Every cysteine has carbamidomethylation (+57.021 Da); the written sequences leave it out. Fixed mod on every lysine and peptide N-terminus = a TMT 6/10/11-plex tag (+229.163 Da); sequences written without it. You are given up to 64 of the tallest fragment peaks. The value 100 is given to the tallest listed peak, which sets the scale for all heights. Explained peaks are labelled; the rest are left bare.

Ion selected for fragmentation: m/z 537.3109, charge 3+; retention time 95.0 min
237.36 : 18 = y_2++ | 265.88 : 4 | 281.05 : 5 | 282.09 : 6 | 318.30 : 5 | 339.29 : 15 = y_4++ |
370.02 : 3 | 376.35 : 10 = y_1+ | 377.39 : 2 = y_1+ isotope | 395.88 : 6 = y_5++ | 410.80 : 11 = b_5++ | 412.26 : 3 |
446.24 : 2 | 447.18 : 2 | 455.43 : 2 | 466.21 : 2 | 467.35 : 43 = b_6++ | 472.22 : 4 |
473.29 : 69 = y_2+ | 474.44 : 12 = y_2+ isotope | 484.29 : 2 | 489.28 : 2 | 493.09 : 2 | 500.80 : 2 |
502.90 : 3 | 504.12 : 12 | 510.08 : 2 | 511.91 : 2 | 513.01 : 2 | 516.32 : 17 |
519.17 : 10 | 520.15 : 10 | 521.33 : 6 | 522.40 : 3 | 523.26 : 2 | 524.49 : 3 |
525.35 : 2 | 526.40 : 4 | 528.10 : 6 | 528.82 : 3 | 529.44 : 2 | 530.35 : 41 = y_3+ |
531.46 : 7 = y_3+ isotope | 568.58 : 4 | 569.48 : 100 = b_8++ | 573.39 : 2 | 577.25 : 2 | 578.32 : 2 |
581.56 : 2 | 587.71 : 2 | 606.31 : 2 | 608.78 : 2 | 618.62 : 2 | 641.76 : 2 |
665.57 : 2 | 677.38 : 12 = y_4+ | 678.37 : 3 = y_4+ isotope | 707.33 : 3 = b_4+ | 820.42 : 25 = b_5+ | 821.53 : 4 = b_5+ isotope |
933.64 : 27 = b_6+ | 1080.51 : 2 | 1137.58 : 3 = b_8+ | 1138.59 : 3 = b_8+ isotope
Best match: PCYGILFGPK
ID confidence: near certain, 99%
PTMs: only the fixed ones; Formula: C71[13C]8H122N14[15N]2O17S; Calculated monoisotopic mass: 1608.9104 Da; Explained intensity: 72%; Stretches of unproven order: P1-G4

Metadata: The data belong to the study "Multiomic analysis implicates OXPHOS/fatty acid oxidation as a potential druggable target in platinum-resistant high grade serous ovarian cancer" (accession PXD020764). Species: Homo sapiens. Experimental condition: material: cells; health: high grade serous ovarian cancer; extract: acetyl-lysine peptide enrichment (acetylome); multiplexed conditions: cell line pairs (platinum-sensitive and resistant), carboplatin 8 h, 24 h or vehicle, plus bridge channel. Peptides were produced with trypsin as the protease. The mass spectrometer used was Orbitrap Fusion, with CID as the fragmentation method. Fragment tolerance: 0.5 m/z.